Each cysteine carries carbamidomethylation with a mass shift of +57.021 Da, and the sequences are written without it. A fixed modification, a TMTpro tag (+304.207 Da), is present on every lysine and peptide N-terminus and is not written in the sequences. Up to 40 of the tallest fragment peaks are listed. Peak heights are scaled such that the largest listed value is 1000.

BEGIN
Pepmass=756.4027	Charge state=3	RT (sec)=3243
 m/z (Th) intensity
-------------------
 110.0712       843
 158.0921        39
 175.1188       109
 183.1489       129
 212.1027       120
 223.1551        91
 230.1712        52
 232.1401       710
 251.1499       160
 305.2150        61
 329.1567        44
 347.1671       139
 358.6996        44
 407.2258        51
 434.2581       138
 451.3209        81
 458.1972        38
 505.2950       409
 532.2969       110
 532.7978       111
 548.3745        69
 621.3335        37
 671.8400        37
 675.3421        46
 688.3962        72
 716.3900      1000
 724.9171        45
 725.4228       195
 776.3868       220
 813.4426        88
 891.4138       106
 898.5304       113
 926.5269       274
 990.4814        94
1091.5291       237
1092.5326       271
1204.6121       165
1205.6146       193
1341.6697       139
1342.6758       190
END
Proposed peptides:
1. EAPNPIHLTVDTSLQN[+0.9840]GR (confidence 99%)
Modifications: deamidation on N16; Molecular formula: C91[13C]7H160N26[15N]2O33; Error: -0.7 ppm; Measured neutral mass: 2266.186 Da
Peak annotations: 175.1188 (y1) | 232.1401 (y2) | 347.1671 (y3) | 675.3421 (y6) | 776.3868 (y7) | 891.4138 (y8) | 990.4814 (y9) | 1091.5291 (y10) | 1204.6121 (y11) | 1341.6697 (y12) | 434.2581 (b1) | 505.2950 (b2) | 716.3900 (b4) | 813.4426 (b5) | 926.5269 (b6) | 532.2969 (b7²⁺) | 158.0921 (y1-NH3) | 329.1567 (y3-H2O) | 458.1972 (y4-NH3) | 688.3962 (a4) | 898.5304 (a6) | 212.1027 (internal PN) | 223.1551 (internal IH-CO) | 251.1499 (internal IH) | 110.0712 (immonium H) | 305.2150 (tag ion) | 532.7978 (b7²⁺ 13C) | 1092.5326 (y10 13C) | 1205.6146 (y11 13C) | 1342.6758 (y12 13C)

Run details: Species: Homo sapiens. Recorded for this sample: material: cells. Digest: trypsin. Precursor fragmentation: HCD.